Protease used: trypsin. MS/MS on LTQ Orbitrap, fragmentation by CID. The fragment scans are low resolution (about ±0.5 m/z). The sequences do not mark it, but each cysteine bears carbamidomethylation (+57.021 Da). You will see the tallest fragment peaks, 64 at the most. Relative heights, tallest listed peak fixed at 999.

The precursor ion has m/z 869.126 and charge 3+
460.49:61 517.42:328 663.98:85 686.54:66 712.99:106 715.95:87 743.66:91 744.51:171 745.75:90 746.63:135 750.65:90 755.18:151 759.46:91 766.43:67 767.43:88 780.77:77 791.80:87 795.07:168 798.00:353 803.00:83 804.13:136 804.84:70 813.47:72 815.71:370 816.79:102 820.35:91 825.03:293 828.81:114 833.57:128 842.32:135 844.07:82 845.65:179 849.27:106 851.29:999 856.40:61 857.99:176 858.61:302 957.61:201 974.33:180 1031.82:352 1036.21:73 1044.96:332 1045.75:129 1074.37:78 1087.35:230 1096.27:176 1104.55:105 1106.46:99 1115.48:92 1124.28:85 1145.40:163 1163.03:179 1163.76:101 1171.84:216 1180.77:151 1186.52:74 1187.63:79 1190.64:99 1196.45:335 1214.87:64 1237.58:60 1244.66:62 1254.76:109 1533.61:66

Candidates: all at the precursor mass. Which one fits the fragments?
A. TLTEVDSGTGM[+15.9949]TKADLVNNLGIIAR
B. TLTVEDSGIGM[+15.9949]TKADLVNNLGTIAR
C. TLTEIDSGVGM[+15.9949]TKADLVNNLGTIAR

B: TLTVEDSGIGM[+15.9949]TKADLVNNLGTIAR.

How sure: 99%
Marked peaks: 460.49 y4 | 517.42 y5 | 743.66 y14^2+ | 744.51 y7 | 759.46 b15-18^2+ | 798.00 y23^3+ | 825.03 b16^2+ | 845.65 y16^2+ | 858.61 y8 | 957.61 y9 | 974.33 y19^2+ | 1031.82 y20^2+ | 1036.21 b20-18^2+ | 1044.96 b20^2+ | 1096.27 y21^2+ | 1124.28 b22^2+ | 1171.84 b23-18^2+ | 1180.77 b23^2+ | 1196.45 y23^2+